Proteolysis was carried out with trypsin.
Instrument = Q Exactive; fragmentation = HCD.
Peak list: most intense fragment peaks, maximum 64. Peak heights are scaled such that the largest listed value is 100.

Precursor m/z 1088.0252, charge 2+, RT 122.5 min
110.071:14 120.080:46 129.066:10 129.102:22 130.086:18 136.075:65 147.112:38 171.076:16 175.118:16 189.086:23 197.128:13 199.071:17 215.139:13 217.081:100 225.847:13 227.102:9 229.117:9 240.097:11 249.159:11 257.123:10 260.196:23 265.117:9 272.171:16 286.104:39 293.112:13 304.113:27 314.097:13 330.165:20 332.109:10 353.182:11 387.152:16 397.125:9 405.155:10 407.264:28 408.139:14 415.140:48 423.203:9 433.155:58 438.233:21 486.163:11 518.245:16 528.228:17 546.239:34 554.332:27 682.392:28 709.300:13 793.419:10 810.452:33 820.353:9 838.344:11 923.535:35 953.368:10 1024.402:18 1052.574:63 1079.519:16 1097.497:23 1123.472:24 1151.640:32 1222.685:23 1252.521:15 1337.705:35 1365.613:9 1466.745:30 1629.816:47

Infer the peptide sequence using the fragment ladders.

For the precursor at m/z 1088.0252 in charge state 2+, the neutral mass is 2174.036 Da.

Reading from the C-terminal end, the y series starts at water plus a proton (19.018):
y1 147.112: +128.094 = K
y2 260.196: +113.084 = L/I
y3 407.264: +147.068 = F
y4 554.332: +147.068 = F
y5 682.392: +128.060 = Q
y6 810.452: +128.060 = Q
y7 923.535: +113.083 = L/I
y8 1052.574: +129.039 = E
y9 1151.640: +99.066 = V
y10 1222.685: +71.045 = A
y11 1337.705: +115.020 = D
y12 1466.745: +129.040 = E
y13 1629.816: +163.071 = Y
From the last y ion up to MH+: 545.23 = a gap (residues unknown)

b ladder from the N-terminus, baseline proton = 1.007:
b2 217.081: +216.074 = a gap that could be D + T, or E + S
b3 304.113: +87.032 = S
b4 433.155: +129.042 = E
b5 546.239: +113.084 = L/I
b6 709.300: +163.061 = Y
b7 838.344: +129.044 = E
b8 953.368: +115.024 = D
b9 1024.402: +71.034 = A
b10 1123.472: +99.070 = V
b11 1252.521: +129.049 = E
b12 1365.613: +113.092 = L/I

The steps fix <216.074>SELYEDAVELQQFFLK, where a mass stands for residues that they leave open. Mass does not tell L from I, so L stands for either.

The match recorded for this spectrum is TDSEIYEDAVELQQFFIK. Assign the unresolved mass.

216.074 Da is TD, whose residues add up to 216.075.
Peptide mass: 2174.042 Da (calculated).

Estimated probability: 99%
Fragment matches: b2 = 217.081; imm Y = 136.075; y8 = 1052.574; b4 = 433.155; b4-H2O = 415.140; y13 = 1629.816; imm F = 120.080; b3-H2O = 286.104; y1 = 147.112; y11 = 1337.705; y7 = 923.535; b5 = 546.239; y6 = 810.452; y9 = 1151.640; y12 = 1466.745; y5 = 682.392; y3 = 407.264; y4 = 554.332; b3 = 304.113; b10 = 1123.472; a2 = 189.086; y10 = 1222.685; y2 = 260.196; y1-H2O = 129.102; int SEI = 330.165; b9 = 1024.402; y1-NH3 = 130.086; b5-H2O = 528.228; b2-H2O = 199.071; prec-NH3^2 = 1079.519; a5 = 518.245; b11 = 1252.521; int YED = 408.139; int DSE-H2O = 314.097; b6 = 709.300; int YE = 293.112; b7 = 838.344; b8 = 953.368; int QQ = 257.123; int DSE = 332.109; y6-NH3 = 793.419; int QFF = 423.203; int YE-CO = 265.117; b12 = 1365.613; int VE = 229.117